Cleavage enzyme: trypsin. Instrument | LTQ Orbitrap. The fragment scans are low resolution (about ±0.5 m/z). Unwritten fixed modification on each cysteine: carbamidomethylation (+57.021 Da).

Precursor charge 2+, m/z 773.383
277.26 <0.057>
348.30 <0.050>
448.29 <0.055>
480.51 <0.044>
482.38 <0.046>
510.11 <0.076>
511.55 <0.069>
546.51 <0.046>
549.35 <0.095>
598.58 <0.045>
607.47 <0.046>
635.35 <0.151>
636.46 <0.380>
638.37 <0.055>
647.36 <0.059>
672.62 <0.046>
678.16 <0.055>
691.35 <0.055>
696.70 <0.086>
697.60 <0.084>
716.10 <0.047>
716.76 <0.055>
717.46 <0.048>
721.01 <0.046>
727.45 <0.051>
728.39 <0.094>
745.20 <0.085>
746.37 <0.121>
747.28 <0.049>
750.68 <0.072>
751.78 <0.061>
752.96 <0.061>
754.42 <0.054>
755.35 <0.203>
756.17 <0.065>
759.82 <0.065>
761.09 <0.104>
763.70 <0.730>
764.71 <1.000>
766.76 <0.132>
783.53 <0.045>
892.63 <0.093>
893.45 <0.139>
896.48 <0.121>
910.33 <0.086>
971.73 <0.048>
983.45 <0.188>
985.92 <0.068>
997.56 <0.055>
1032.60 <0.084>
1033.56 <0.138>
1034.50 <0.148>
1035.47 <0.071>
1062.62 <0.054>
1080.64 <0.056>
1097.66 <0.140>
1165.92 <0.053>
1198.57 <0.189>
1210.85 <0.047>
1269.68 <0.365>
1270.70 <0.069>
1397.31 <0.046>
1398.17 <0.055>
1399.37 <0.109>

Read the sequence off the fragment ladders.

The 2+ precursor ion, m/z 773.383, has neutral mass 1544.751 Da.

Reading the y ions from the C-terminus, with water plus a proton (19.018) as the start:
y 448.29: +429.27 = a stretch of undetermined residues
y 549.35: +101.06 = T
y 636.46: +87.11 = S
y 783.53: +147.07 = F
y 896.48: +112.95 = L/I
y 983.45: +86.97 = S
y 1097.66: +114.21 = N
y 1198.57: +100.91 = T
y 1269.68: +71.11 = A
From the end of the y ladder to the whole peptide (MH+): 276.08 = a mass that would fit E + F, or E + M(+15.99), or L/I + Y

b fragments, read from the N-terminus, starting with one proton (1.007):
b2 277.26: +276.25 = a mass that would fit E + F, or E + M(+15.99), or L/I + Y
b3 348.30: +71.04 = A
b 910.33: +562.03 = a stretch of undetermined residues
b 997.56: +87.23 = S

Sequence with mass gaps: {276.25}ATNSLFST{429.27}. Any L could be I.

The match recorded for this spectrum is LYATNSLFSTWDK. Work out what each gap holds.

The gap of 276.25 is LY, calculated 276.147.
The gap of 429.27 is WDK, calculated 429.201.
The peptide's calculated mass is 1544.751 Da.

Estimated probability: 0.99
Fragment ions: 448.29 y3; 549.35 y4; 636.46 y5; 783.53 y6; 896.48 y7; 983.45 y8; 1097.66 y9; 1198.57 y10; 1269.68 y11; 635.35 y11++; 277.26 b2; 348.30 b3; 910.33 b8; 997.56 b9; 746.37 b7-NH3; 892.63 b8-H2O; 893.45 b8-NH3; 764.71 parent-H2O++; 747.28 b7-NH3 M+1; 1270.70 y11 M+1